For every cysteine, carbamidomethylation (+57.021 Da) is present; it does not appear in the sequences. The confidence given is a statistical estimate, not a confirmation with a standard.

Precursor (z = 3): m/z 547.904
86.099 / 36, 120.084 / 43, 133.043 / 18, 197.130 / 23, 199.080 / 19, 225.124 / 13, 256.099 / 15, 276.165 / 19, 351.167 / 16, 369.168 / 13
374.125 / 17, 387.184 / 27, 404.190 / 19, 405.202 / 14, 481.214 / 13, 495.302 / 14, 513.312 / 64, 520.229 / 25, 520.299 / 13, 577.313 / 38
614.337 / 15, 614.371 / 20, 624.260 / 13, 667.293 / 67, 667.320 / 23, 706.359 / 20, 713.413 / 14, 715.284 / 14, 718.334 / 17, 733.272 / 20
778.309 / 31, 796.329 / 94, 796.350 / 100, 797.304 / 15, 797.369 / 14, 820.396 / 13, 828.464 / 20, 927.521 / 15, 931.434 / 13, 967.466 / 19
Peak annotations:
mz,ion
796.329,y6
667.293,y5
86.099,Imm-L/I
387.184,b4
520.229,y4
733.272,b7
133.043,Imm-C(cam)
715.284,b7-H2O
405.202,y3
225.124,b2-H2O
Best match: ELGSECGIEFDEEK, 90%
Modified residues: only the fixed ones
Molecular formula: C68H104N16O29S
Monoisotopic mass: 1640.6876 Da
Bond coverage: 6 of 13
Stretches of unproven order: E1-S4, E5-G7, E12-K14

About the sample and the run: The origin of the sample is Homo sapiens. The digesting enzyme was trypsin. Data were collected on TripleTOF 5600.